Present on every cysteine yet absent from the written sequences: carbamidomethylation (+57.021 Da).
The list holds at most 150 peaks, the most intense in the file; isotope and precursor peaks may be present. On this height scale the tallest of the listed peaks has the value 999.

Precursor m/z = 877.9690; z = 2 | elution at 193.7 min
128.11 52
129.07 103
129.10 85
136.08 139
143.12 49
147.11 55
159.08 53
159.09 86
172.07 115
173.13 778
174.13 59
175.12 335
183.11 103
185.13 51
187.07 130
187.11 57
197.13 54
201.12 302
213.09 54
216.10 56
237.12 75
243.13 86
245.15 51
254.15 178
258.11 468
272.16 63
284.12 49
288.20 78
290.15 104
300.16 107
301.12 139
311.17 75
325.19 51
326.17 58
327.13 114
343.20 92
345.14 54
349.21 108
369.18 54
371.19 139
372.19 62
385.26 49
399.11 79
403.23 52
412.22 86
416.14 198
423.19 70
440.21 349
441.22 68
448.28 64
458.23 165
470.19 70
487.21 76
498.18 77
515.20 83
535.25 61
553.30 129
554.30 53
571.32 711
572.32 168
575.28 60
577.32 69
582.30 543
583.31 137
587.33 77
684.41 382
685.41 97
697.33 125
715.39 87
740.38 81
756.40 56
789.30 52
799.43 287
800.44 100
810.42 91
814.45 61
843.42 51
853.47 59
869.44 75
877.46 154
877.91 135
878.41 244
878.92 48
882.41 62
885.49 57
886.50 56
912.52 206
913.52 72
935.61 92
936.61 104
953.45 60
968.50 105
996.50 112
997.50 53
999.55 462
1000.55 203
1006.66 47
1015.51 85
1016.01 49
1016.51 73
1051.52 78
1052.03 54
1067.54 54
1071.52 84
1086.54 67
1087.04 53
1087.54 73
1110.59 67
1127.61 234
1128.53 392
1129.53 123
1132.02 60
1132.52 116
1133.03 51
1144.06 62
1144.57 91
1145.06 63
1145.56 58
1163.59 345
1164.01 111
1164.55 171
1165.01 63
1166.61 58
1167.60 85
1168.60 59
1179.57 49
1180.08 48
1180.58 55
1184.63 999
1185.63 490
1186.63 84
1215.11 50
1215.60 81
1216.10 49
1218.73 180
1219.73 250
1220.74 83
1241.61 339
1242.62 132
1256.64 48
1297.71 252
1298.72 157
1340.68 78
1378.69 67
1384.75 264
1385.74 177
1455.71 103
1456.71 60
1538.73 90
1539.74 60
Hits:
1) AGELSLGQSLDLPALDR - confident, 99%
Modified residues: none
Molecular formula: C75H127N21O27
Intensity explained: 45%
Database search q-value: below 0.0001
Measured neutral mass: 1753.923 Da
Explained peaks:
- b12, 1184.63
- int. LS-CO, 173.13
- b12 M+1, 1185.63
- b3, 258.11
- y9, 999.55
- y6, 684.41
- b5-H2O, 440.21
- y1, 175.12
- int. LS, 201.12
- y7, 799.43
- y13, 1384.75
- y12, 1297.71
- y10, 1127.61
- y8, 912.52
- y9 M+1, 1000.55
- y13 M+1, 1385.74
- b5, 458.23
- y12 M+1, 1298.72
- b4, 371.19
- int. GE, 187.07
- b6-H2O, 553.30
- int. GEL, 300.16
- y2, 290.15
- b2, 129.07
- int. LS-H2O, 183.11
- y7 M+1, 800.44
- y6 M+1, 685.41
- a4, 343.20
- int. EL, 243.13
- b12-NH3, 1167.60
- b12 M+2, 1186.63
- y8 M+1, 913.52
- b5-H2O M+1, 441.22
- y10-NH3, 1110.59
- b12-NH3 M+1, 1168.60
- int. LS-CO M+1, 174.13
- int. DLP, 326.17
- b12-H2O, 1166.61
- int. QS, 216.10
- b8, 756.40
- int. GE-CO, 159.08
- b6-H2O M+1, 554.30
- y3, 403.23
- int. AL, 185.13
- b9, 843.42

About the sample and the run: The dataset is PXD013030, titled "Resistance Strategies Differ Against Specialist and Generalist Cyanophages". Conditions of this sample: organism: Synechococcus; treatment: cyanophage infection. The sample was digested using trypsin. Fragmentation by HCD; spectra measured on Q Exactive.